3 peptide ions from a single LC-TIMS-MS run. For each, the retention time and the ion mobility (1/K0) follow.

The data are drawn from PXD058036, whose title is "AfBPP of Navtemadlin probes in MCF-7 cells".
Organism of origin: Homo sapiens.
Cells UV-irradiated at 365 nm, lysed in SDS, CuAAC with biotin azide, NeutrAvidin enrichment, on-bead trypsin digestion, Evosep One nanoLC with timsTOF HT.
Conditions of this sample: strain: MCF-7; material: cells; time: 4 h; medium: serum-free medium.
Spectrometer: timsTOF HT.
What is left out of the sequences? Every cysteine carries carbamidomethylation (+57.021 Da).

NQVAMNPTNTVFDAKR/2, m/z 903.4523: 9.4 min, 1/K0 1.104
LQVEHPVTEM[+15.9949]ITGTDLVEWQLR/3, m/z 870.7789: 16.8 min, 1/K0 0.985
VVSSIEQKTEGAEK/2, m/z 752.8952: 4.6 min, 1/K0 0.993